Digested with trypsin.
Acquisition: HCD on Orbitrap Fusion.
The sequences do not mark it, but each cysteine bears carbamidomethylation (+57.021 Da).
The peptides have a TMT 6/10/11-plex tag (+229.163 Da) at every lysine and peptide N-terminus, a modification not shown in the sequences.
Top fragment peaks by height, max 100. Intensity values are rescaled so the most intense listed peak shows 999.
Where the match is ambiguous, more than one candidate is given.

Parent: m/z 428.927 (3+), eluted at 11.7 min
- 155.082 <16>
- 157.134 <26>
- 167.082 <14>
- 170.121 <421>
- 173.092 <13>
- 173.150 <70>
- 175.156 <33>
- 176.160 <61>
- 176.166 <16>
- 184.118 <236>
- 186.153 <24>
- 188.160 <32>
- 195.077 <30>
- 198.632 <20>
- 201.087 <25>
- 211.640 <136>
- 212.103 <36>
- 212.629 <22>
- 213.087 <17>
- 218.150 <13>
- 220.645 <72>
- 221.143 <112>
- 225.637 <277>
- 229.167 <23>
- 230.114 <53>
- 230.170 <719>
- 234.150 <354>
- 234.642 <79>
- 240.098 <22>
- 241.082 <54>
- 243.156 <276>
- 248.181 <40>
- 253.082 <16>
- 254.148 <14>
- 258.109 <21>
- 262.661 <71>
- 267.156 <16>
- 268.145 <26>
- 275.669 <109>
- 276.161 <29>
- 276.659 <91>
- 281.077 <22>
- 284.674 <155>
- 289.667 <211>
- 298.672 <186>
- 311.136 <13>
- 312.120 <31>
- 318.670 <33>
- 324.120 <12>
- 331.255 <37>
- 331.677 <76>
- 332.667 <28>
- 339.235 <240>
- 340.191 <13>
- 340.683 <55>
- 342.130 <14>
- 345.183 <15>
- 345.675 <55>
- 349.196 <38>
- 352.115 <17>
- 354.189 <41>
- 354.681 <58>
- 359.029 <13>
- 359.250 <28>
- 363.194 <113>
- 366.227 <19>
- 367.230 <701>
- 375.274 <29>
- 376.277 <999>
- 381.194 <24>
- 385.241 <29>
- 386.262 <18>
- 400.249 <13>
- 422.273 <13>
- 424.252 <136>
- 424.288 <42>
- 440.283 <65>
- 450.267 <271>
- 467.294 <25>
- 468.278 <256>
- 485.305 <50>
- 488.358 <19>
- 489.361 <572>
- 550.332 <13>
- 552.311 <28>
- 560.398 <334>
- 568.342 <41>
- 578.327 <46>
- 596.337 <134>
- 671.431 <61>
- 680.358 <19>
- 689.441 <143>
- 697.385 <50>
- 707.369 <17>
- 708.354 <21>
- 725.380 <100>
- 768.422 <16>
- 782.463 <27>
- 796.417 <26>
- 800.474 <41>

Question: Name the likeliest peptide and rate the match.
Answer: HTQEALK [confident, 99%]

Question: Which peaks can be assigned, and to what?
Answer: 376.277 (y1); 230.170 (cleaved tag); 367.230 (b1); 489.361 (y2); 560.398 (y3); 225.637 (b2-H2O++); 450.267 (b2-H2O); 468.278 (b2); 339.235 (a1); 184.118 (b1++); 289.667 (b3-H2O++); 298.672 (b3++); 689.441 (y4); 596.337 (b3); 363.194 (b4++); 725.380 (b4); 234.642 (b2++); 440.283 (a2); 671.431 (y4-H2O); 354.681 (b4-NH3++); 230.114 (internal-TQ); 697.385 (a4); 578.327 (b3-H2O); 354.189 (b4-H2O++); 568.342 (a3); 800.474 (y5-NH3); 212.103 (internal-TQ-H2O); 359.250 (y1-NH3); 796.417 (b5); 201.087 (internal-EA); 240.098 (internal-QE-H2O); 708.354 (b4-NH3); 258.109 (internal-QE); 707.369 (b4-H2O); 768.422 (a5); 173.092 (internal-EA-CO); 400.249 (y5-H2O++)

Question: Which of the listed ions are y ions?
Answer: y1, y2, y3 and y4.